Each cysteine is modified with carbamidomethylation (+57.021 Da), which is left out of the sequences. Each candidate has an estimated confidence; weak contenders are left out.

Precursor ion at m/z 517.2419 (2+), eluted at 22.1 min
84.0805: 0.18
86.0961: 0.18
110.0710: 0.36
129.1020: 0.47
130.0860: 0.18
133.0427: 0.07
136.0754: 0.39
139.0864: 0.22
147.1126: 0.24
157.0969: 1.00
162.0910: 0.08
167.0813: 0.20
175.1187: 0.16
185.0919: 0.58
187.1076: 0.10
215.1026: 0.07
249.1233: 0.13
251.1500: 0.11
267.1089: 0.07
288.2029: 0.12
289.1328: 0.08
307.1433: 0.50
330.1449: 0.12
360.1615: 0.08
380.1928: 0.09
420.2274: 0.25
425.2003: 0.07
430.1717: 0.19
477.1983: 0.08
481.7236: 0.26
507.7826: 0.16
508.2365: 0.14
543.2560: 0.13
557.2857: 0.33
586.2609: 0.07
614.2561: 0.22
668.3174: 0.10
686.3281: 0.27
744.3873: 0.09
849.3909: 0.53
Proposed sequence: SPYEHWSK, 75%
Precursor neutral mass: 1032.469 Da
Assigned peaks: y1 147.1126 | y3 420.2274 | y4 557.2857 | y5 686.3281 | y6 849.3909 | y6(2+) 425.2003 | b2 185.0919 | b4 477.1983 | b5 614.2561 | y1-18 129.1020 | y1-17 130.0860 | y5-18 668.3174 | b2-18 167.0813 | b3-18 330.1449 | a2 157.0969 | a5 586.2609 | precursor-18(2+) 508.2365 | EH internal 267.1089 | YEH internal 430.1717 | immonium K-17 84.0805 | immonium H 110.0710 | immonium Y 136.0754

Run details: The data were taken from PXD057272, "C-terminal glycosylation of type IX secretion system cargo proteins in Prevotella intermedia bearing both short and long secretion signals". The sample is from Prevotella intermedia ATCC 25611 = DSM 20706. Sample details: strain: ATCC 25611; medium: brain-heart infusion and tryptic soy broth with hemin, vitamin K and cysteine; time: 24 h growth. Cleavage enzyme: trypsin. Instrument = Orbitrap Fusion Lumos.